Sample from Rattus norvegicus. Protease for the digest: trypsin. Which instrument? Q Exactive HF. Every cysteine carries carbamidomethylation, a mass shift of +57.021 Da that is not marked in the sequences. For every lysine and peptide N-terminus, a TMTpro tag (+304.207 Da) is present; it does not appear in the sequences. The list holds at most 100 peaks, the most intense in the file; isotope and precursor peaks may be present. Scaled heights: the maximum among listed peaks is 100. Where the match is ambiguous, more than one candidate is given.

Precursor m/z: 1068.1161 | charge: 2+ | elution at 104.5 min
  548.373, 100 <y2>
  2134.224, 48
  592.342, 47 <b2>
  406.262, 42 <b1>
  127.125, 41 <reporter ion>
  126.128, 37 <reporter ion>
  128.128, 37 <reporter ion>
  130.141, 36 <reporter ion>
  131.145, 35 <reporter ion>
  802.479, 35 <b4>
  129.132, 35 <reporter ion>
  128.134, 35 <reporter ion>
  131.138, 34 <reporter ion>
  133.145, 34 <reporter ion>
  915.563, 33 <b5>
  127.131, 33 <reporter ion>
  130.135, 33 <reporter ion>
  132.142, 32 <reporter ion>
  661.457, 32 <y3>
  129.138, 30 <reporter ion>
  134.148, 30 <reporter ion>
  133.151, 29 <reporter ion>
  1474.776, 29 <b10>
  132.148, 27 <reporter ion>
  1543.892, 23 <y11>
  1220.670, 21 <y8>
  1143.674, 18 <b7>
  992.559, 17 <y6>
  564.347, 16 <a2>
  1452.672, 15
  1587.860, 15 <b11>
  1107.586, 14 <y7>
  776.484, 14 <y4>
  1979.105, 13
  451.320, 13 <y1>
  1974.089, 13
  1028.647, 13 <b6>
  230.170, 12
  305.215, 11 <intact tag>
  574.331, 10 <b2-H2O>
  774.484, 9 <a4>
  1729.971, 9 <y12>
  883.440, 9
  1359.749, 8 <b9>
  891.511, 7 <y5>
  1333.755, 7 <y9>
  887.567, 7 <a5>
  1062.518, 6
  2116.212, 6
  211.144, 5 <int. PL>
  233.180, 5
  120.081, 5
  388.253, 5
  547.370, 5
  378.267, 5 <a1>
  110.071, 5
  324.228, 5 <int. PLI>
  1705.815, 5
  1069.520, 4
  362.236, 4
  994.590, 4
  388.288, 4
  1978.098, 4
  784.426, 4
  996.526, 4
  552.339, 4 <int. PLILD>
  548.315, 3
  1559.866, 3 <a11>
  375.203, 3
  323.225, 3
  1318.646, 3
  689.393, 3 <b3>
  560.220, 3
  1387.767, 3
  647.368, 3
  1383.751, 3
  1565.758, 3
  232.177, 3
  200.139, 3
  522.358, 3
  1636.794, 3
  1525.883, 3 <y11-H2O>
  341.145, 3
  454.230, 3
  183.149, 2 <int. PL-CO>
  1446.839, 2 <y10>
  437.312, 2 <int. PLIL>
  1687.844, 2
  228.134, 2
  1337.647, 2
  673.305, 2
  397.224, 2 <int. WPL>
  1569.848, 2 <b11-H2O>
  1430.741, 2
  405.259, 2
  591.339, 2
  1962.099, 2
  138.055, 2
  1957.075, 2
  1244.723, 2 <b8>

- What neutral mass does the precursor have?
  2134.218 Da; that is (m/z − 1.00728) times 2.

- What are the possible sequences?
  TWPLILDTDDLPK
Certainty: 0.99
Runners-up: nothing close

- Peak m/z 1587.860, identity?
  At m/z 1587.860: b11, corresponding to the first 11 residues (TWPLILDTDDL), charge 1+.

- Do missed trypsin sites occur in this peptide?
  None present.

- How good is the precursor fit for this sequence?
  +0.3 ppm, based on a calculated m/z of 1068.1158.